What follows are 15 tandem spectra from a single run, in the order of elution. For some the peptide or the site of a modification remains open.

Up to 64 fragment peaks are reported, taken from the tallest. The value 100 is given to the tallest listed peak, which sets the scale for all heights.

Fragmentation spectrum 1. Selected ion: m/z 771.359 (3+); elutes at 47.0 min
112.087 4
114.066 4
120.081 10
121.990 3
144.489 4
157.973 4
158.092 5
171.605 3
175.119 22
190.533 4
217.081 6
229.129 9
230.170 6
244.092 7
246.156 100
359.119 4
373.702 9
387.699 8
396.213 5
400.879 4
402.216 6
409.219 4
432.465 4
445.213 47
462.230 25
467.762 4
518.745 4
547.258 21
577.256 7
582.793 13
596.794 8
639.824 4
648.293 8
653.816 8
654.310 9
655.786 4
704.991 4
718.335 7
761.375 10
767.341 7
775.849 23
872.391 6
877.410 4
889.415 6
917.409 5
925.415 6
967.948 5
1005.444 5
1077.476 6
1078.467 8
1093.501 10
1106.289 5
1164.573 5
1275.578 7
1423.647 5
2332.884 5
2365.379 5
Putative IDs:
* [TMT6plex]-GDRSEDFGVNEDLADTDAR at M+1 (prob. 0.99)
Matched intensity: 75%
Protein: Annexin A1 (ANXA1, P51662)
Identified fragments: R-NH3 immonium 112.087; F immonium 120.081; y1-NH3 158.092; y1 175.119; int(SE) 217.081; y2-NH3 229.129; cleaved tag 230.170; int(NE) 244.092; y2 246.156; int(NED) 359.119; b5++ 387.699; b2 402.216; b6++ 445.213; y4 462.230; b7++ 518.745; b8++ 547.258; y5 577.256; b9++ 596.794; y6 648.293; b10++ 653.816; b11++ 718.335; y7 761.375; b12-NH3++ 767.341; b12++ 775.849; b6-NH3 872.391; b6 889.415; b15++ 925.415; y9 1005.444; b8 1093.501; y12 1275.578

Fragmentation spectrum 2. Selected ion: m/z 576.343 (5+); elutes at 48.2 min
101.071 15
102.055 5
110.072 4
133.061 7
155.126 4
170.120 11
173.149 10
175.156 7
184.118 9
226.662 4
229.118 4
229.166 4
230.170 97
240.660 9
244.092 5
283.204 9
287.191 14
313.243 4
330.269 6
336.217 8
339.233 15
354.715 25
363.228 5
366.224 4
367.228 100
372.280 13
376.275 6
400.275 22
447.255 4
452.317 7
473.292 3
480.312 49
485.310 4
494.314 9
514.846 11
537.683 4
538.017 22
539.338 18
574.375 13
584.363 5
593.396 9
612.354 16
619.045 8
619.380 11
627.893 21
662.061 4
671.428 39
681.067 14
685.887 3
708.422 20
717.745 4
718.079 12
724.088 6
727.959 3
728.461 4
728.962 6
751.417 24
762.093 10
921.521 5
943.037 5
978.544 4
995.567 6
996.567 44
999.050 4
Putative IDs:
* [TMT6plex]-HLLDQGEQDK[TMT6plex]PEK[TMT6plex]PPTK[TMT6plex] at M+1 (prob. 0.98)
Matched intensity: 64%
Protein: Calpastatin (CAST, P08855)
Identified fragments: Q immonium 101.071; E immonium 102.055; H immonium 110.072; b1++ 184.118; int(LD) 229.118; cleaved tag 230.170; b2++ 240.660; int(DQ) 244.092; y4++ 336.217; a1 339.233; b4++ 354.715; b1 367.228; y1 376.275; b6++ 447.255; a2 452.317; int(DK[TMT6plex]) 473.292; b2 480.312; y5++ 514.846; y8+++ 538.017; y3 574.375; int(K[TMT6plex]PE) 584.363; b3 593.396; y10+++ 619.045; y7-NH3++ 619.380; y7++ 627.893; y11+++ 662.061; y4 671.428; y12+++ 681.067; b4 708.422; y14+++ 762.093

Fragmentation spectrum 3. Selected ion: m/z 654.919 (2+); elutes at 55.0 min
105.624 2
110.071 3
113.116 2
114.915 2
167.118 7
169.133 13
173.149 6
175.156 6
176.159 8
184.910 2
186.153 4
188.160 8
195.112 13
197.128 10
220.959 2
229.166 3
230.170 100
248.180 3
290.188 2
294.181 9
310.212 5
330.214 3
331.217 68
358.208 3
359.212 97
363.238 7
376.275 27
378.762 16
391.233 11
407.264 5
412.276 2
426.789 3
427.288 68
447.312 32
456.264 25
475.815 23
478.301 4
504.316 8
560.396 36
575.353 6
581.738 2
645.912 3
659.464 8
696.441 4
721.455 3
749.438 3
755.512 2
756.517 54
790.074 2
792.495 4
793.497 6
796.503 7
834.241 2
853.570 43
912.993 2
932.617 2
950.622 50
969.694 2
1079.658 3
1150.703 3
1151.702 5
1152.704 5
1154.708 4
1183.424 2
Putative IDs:
* [TMT6plex]-EPPPVLAK[TMT6plex] (prob. 0.99)
Matched intensity: 85%
Protein: Myopalladin (MYPN, G1SY79)
Identified fragments: int(PP-CO) 167.118; int(PV-CO) 169.133; int(PP) 195.112; int(PV) 197.128; cleaved tag 230.170; int(PPV) 294.181; int(PVL) 310.212; a1 331.217; b1 359.212; y1 376.275; y5++ 378.762; int(PPPV) 391.233; int(PPVL) 407.264; y6++ 427.288; y2 447.312; b2 456.264; y7++ 475.815; int(PPVLA) 478.301; int(PPPVL) 504.316; y3 560.396; int(PPPVLA) 575.353; parent-H2O++ 645.912; y4 659.464; b5 749.438; y5 756.517; y6 853.570; y7 950.622

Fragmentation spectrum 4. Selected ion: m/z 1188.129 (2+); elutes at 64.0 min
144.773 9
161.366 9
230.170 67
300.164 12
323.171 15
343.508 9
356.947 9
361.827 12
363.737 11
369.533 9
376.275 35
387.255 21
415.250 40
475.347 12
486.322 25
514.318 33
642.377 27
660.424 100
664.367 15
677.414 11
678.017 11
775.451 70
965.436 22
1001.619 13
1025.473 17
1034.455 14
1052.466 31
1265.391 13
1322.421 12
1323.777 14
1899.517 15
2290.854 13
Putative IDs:
* [TMT6plex]-GQVQSC[Methylthio]SSPPQLLN[Deamidated]GQVK[TMT6plex] (prob. 0.99)
Matched intensity: 76%
Protein: Complement factor H (LOC100340175, A0A5F9DPA3)
Identified fragments: cleaved tag 230.170; int(PPQ) 323.171; y1 376.275; a2 387.255; b2 415.250; y2 475.347; a3 486.322; b3 514.318; b4 642.377; y4 660.424; int(PPQLLN[Deamidated]) 664.367; y5 775.451; b7 965.436; y7 1001.619; b8-H2O 1034.455; b8 1052.466; y10 1323.777

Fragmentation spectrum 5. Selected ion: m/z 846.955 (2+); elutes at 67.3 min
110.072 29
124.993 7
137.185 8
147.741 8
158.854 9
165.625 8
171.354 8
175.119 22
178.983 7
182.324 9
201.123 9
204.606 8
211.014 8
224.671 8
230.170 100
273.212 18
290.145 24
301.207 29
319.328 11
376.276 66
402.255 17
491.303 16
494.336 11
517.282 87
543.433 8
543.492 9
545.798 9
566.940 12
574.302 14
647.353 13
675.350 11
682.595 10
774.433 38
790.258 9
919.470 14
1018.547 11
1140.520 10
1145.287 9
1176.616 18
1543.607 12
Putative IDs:
* [TMT6plex]-ATN[Deamidated]GTPFPWDK[TMT6plex] (prob. 0.99)
Matched intensity: 62%
Protein: Endoplasmic reticulum aminopeptidase 1 (ERAP1, G1STW2)
Identified fragments: cleaved tag 230.170; a1 273.212; b1 301.207; y1 376.276; b2 402.255; y2 491.303; b3 517.282; b4 574.302; a5 647.353; b5 675.350; y4 774.433; b7 919.470; y6 1018.547; y8 1176.616

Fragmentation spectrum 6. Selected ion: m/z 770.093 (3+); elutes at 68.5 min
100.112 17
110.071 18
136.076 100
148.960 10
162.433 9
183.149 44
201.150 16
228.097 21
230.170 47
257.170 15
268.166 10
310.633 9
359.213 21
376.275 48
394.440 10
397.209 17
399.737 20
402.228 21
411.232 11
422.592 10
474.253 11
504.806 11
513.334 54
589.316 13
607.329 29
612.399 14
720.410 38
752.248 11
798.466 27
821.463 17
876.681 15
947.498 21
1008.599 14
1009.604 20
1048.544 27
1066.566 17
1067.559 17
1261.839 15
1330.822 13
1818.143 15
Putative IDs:
* [TMT6plex]-EFTITGSTYAPIGEVHK[TMT6plex] (prob. 0.99)
Matched intensity: 66%
Identified fragments: H immonium 110.071; Y immonium 136.076; cleaved tag 230.170; y2++ 257.170; int(PIG) 268.166; b1 359.213; y1 376.275; int(PIGE) 397.209; y5++ 399.737; y7++ 504.806; y2 513.334; b3-H2O 589.316; b3 607.329; y3 612.399; b4 720.410; y5 798.466; b5 821.463; b7-H2O 947.498; y7 1008.599; b8-H2O 1048.544; b8 1066.566

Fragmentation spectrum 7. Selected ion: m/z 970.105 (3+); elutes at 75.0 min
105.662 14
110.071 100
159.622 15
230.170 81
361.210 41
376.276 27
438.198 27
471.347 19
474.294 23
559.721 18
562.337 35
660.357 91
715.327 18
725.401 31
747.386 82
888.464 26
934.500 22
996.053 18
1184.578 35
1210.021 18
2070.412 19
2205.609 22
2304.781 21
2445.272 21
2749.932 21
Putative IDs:
* [TMT6plex]-MLADSPPQDHSC[Methylthio]C[Methylthio]AGALYYGEK[TMT6plex] at M+2 (prob. 0.90)
Matched intensity: 71%
Identified fragments: H immonium 110.071; cleaved tag 230.170; b1 361.210; y1 376.276; int(PPQD) 438.198; b2 474.294; y3 562.337; b4 660.357; y4 725.401; b5 747.386; y5 888.464; b9 1184.578

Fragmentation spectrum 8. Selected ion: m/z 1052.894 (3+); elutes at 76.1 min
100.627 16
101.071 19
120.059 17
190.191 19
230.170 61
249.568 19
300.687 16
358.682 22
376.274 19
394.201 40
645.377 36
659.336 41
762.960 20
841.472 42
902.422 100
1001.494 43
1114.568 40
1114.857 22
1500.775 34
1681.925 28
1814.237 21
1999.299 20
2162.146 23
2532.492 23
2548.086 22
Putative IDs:
* [TMT6plex]-GSGPMGADVIQMTPQEVTVNLRPGDK[TMT6plex] at M+1 (prob. 0.90)
Matched intensity: 56%
Protein: Integrin beta (ITGB5, G1T7R4)
Identified fragments: Q immonium 101.071; cleaved tag 230.170; y1 376.274; y4 645.377; b5 659.336; y13++ 841.472; b8 902.422; b9 1001.494; b10 1114.568; y13 1681.925

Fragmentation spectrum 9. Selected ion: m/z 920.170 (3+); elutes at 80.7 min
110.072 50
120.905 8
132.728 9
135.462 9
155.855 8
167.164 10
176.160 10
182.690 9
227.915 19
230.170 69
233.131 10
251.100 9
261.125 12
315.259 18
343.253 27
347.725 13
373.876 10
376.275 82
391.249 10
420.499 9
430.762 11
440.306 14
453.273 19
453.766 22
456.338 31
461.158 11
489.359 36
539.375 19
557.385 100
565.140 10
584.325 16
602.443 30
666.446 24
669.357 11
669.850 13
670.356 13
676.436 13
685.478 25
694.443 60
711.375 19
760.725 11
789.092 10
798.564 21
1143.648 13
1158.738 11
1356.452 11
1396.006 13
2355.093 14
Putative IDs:
* [TMT6plex]-IITHPNFN[Deamidated]GNTLDNDIM[Oxidation]LIK[TMT6plex] (prob. 0.85)
* [TMT6plex]-IITHPN[Deamidated]FNGNTLDNDIM[Oxidation]LIK[TMT6plex] (prob. 0.10)
Matched intensity: 72%
Protein: Trypsin (P00761)
Identified fragments (best match): H immonium 110.072; cleaved tag 230.170; int(IM[Oxidation]-CO) 233.131; int(IM[Oxidation]) 261.125; a1 315.259; b1 343.253; b4++ 347.725; y1 376.275; b6++ 453.273; b2 456.338; y2 489.359; b3-H2O 539.375; b3 557.385; b8++ 584.325; y3 602.443; a4 666.446; b10++ 669.850; b10++ M+1 670.356; b4-H2O 676.436; y4-CH4SO 685.478; b4 694.443; b11-H2O++ 711.375; y5-CH4SO 798.564

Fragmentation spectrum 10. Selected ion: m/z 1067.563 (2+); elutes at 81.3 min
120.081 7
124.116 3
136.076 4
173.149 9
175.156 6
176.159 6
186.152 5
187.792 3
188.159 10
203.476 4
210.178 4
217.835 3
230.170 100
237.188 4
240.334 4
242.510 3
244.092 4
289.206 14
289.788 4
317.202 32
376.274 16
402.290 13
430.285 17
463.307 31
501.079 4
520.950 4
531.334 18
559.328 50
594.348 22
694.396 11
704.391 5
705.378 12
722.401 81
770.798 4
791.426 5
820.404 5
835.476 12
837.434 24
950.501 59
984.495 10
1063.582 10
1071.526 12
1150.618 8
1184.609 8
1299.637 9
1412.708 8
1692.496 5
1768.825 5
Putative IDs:
* [TMT6plex]-SLEYLDLSFN[Deamidated]QMSK[TMT6plex] (prob. 0.90)
* [TMT6plex]-SLEYLDLSFNQ[Deamidated]MSK[TMT6plex] (prob. 0.10)
Matched intensity: 73%
Protein: Lumican (LUM, O46379)
Identified fragments (best match): F immonium 120.081; Y immonium 136.076; cleaved tag 230.170; int(N[Deamidated]Q) 244.092; a1 289.206; b1 317.202; y1 376.274; a2 402.290; b2 430.285; y2 463.307; a3 531.334; b3 559.328; y3 594.348; y4-H2O 704.391; y4-NH3 705.378; y5-NH3 820.404; b5 835.476; y5 837.434; b6 950.501; y6 984.495; b7 1063.582; y7 1071.526; b8 1150.618; y8 1184.609; y9 1299.637; b10 1412.708

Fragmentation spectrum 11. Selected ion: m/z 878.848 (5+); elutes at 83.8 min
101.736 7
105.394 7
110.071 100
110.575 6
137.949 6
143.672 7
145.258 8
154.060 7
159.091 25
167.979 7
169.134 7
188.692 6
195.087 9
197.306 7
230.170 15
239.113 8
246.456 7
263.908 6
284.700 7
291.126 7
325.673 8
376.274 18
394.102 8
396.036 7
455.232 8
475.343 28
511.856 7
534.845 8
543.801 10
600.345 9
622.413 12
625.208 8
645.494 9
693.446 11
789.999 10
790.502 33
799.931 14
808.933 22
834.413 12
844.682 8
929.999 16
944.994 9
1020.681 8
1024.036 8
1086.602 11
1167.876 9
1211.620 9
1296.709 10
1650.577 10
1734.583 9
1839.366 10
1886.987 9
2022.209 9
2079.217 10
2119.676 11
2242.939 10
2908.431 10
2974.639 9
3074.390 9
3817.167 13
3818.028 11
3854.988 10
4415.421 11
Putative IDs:
* [TMT6plex]-REVETIELTTTNLEWLHGC[Methylthio]PPPYHTFEEPAFVK[TMT6plex] at M+2 (prob. 0.90)
Matched intensity: 50%
Identified fragments: H immonium 110.071; W immonium 159.091; int(HG) 195.087; cleaved tag 230.170; int(HT) 239.113; y1 376.274; y2 475.343; b7++ 543.801; b8++ 600.345; y3 622.413; y4 693.446; y5 790.502; b12-H2O++ 799.931; b12++ 808.933; b19+++ 834.413; b14++ 929.999; b7 1086.602; y9 1296.709; b29-H2O++ 1839.366

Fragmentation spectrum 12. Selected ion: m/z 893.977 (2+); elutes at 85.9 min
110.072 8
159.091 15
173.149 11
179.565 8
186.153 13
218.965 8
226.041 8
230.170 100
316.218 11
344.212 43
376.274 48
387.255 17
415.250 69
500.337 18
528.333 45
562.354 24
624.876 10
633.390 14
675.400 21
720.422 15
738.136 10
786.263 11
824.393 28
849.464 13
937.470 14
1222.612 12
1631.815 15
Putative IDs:
* [TMT6plex]-NALFC[Methylthio]LESAWK[TMT6plex] at M+1 (prob. 0.99)
Matched intensity: 79%
Protein: Alpha-2-macroglobulin (A2M, G1SQ70)
Identified fragments: W immonium 159.091; cleaved tag 230.170; a1 316.218; b1 344.212; y1 376.274; a2 387.255; b2 415.250; a3 500.337; b3 528.333; y2 562.354; y3 633.390; b4 675.400; y4 720.422; b5 824.393; y5 849.464

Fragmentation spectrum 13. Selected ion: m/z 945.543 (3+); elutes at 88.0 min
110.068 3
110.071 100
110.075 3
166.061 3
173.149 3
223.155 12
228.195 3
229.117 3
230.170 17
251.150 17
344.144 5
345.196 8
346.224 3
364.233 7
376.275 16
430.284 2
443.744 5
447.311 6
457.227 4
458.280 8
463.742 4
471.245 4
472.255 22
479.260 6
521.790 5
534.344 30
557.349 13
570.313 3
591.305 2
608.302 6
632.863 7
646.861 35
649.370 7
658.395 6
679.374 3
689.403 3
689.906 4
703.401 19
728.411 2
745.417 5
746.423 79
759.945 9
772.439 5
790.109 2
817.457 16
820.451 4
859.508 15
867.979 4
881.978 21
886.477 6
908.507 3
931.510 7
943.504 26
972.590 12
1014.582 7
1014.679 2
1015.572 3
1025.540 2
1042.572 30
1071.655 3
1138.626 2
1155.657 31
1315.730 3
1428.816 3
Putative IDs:
* [TMT6plex]-DIVTNNGVIHLIDEVLIPDSAK[TMT6plex] at M+1 (prob. 0.99)
Matched intensity: 85%
Identified fragments: H immonium 110.071; int(IH-CO) 223.155; int(ID) 229.117; cleaved tag 230.170; int(IH) 251.150; int(DEV) 344.144; b1 345.196; int(IHL) 364.233; y1 376.275; a2 430.284; y2 447.311; int(IDEV) 457.227; b2 458.280; int(LIDE) 471.245; int(HLID) 479.260; y3 534.344; b3 557.349; b10++ 646.861; y4 649.370; b4 658.395; b11++ 703.401; y5-H2O 728.411; y5 746.423; b12++ 759.945; b5 772.439; b13++ 817.457; y6 859.508; b14++ 881.978; b6 886.477; b15++ 931.510; b7 943.504; y7 972.590; a8 1014.582; b8-NH3 1025.540; b8 1042.572; y8 1071.655; b9-NH3 1138.626; b9 1155.657; y10 1315.730; y11 1428.816

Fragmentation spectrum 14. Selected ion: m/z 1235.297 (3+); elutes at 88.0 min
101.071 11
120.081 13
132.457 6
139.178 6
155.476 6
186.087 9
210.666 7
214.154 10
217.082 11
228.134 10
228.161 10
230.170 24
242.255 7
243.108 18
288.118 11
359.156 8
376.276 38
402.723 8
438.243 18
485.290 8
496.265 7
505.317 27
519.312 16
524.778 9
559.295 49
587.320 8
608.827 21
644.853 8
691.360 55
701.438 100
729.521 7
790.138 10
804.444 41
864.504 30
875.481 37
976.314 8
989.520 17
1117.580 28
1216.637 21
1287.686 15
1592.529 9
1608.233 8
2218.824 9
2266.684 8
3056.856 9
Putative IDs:
* [TMT6plex]-AFAGDIANQVATDAVQIFGGN[Deamidated]GFNTEYPVEK[TMT6plex] at M+1 (prob. 0.75)
* [TMT6plex]-AFAGDIANQVATDAVQIFGGNGFN[Deamidated]TEYPVEK[TMT6plex] at M+1 (prob. 0.10)
Protein: Medium-chain specific acyl-CoA dehydrogenase, mitochondrial (ACADM, U3KM39)
Identified fragments (best match): Q immonium 101.071; F immonium 120.081; int(AN) 186.087; int(TD) 217.082; int(QV) 228.134; cleaved tag 230.170; int(NQ) 243.108; int(ATD) 288.118; int(ATDA) 359.156; y1 376.276; y2 505.317; b3 519.312; b5 691.360; y4 701.438; b6 804.444; y5 864.504; b7 875.481; b8 989.520; b9 1117.580; b11 1287.686

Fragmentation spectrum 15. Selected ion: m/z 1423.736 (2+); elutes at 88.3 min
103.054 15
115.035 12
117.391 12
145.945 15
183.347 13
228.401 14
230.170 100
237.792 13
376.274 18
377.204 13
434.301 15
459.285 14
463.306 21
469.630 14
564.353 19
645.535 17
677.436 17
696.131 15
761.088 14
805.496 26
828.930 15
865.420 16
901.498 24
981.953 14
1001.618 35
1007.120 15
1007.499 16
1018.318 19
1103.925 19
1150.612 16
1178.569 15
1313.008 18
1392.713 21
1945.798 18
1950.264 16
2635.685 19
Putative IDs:
* [TMT6plex]-M[Oxidation]FMSELSGNIIDIC[Methylthio]PVGALTSK[TMT6plex] (prob. 0.85)
* [TMT6plex]-MFM[Oxidation]SELSGNIIDIC[Methylthio]PVGALTSK[TMT6plex] (prob. 0.05)
Matched intensity: 43%
Protein: NADH-ubiquinone oxidoreductase 75 kDa subunit, mitochondrial (NDUFS1, G1T359)
Identified fragments (best match): cleaved tag 230.170; y1 376.274; b1 377.204; y2 463.306; y3 564.353; y4 677.436; y6 805.496; y8 1001.618; b7-CH4SO 1007.499; y9 1150.612; b9-CH4SO 1178.569

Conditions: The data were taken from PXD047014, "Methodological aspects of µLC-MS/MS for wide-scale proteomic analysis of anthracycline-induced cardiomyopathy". The sample was sourced from Oryctolagus cuniculus. The study tests whether microflow LC-MS/MS can replace nanoflow LC-MS/MS for deep TMT-based proteomics, applied to rabbit left ventricular myocardium from severe daunorubicin-induced cardiomyopathy. Three daunorubicin-treated and three saline control rabbits were TMT-labelled, pooled, and analysed after 1D or 2D (high-pH fractionation) separation. LV myocardium lysed in SDC/urea, TCEP/MMTS, acetone precipitation, Lys-C/trypsin digestion, TMT 10-plex labelling and pooling, high-pH reversed-phase fractionation, microflow (HALO C18, 1 mm) or nanoflow LC on Q Exactive Plus, positive mode MS2. The sample: strain: New Zealand White; material: left ventricular myocardium; tmt channels: daunorubicin-treated and saline control, 3 animals each. Digested with trypsin. For these spectra the fragmentation method was HCD.